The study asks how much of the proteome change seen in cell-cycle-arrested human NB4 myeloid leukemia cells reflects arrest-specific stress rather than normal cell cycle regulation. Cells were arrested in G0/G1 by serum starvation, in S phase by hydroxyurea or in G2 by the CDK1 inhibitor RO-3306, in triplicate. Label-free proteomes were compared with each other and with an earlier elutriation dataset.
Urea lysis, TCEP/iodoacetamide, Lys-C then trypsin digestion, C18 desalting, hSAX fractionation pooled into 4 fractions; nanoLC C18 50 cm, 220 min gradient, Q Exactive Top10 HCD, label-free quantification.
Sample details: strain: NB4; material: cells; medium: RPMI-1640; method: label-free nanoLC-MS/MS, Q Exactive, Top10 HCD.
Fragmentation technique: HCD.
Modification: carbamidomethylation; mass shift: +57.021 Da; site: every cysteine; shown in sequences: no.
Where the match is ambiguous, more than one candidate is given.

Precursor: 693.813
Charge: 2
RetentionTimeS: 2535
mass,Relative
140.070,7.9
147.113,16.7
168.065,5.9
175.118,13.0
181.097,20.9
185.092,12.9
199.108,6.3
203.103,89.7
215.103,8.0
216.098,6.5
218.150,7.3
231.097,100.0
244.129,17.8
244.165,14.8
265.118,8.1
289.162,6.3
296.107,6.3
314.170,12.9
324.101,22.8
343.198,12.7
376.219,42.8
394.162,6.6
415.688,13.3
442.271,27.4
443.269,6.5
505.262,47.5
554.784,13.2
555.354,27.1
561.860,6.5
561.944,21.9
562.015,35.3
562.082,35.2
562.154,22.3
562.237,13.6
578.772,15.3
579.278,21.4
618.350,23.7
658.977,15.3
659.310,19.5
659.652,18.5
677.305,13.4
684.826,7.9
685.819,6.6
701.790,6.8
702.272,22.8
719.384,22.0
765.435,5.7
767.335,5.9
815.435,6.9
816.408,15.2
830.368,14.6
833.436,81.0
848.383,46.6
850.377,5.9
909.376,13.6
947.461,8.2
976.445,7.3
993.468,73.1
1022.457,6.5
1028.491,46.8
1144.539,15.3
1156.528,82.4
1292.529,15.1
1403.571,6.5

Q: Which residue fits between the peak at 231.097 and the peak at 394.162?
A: Difference 163.065, in line with tyrosine (Y) (residue mass 163.063).

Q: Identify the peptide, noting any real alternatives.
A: TEYCNTIEGTAK
Match confidence: confident, 99%

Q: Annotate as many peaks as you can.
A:
ion	m/z
y1+	147.113
a2+	203.103
internal NT	216.098
y2+	218.150
b2+	231.097
internal YC-CO	296.107
internal YC	324.101
y4+	376.219
b3+	394.162
y5+	505.262
y10++	578.772
y10++ isotope	579.278
y6+	618.350
y8-NH3+	816.408
y8+	833.436
y9-NH3+	976.445
y9+	993.468
y10+	1156.528

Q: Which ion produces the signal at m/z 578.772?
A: Identity of m/z 578.772: y10++ - the last 10 residues (YCNTIEGTAK), charge 2+.

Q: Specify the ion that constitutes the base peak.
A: The signal at m/z 231.097 is annotated b2+: the first 2 residues (TE), charge 1+.

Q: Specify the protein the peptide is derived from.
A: Dynamin-1-like protein (DNM1L, O00429), residues 342 to 353.